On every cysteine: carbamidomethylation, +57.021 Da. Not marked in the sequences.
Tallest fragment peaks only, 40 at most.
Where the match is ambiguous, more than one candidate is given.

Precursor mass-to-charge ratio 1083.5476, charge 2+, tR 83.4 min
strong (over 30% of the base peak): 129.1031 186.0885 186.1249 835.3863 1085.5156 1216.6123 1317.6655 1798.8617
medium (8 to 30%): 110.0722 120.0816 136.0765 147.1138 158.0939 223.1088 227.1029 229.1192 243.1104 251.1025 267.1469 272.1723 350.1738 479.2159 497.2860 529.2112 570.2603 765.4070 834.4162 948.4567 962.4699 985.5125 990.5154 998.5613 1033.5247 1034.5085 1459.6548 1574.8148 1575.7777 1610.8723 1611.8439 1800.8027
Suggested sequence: SYVEIGSITPEPQPGNPQPR - 0.99
Modified residues: none
Formula: C95H148N26O32
Share of listed intensity explained: 31%
Bonds covered: 10 of 19
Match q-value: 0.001
Measured neutral mass: 2165.081 Da
Termini: one end was not made by the enzyme
Order not shown by the fragments: S1-Y2, G6-I8, P10-E11, P12-Q13, P14-N16, P17-Q18, P19-R20
Ion assignments:
272.1723  y2
497.2860  y4
765.4070  y7
990.5154  y9
1216.6123  y11
1317.6655  y12
1574.8148  y15
251.1025  b2
350.1738  b3
479.2159  b4
158.0939  y1-NH3
223.1088  a2
136.0765  Y immonium

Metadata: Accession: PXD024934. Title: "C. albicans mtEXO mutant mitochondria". Source organism: Candida albicans. Sample details: material: isolated mitochondria; extract: FASP trypsin digest. Enzyme used for proteolysis: trypsin. Fragmentation was carried out by HCD, with LTQ Orbitrap Elite as the instrument.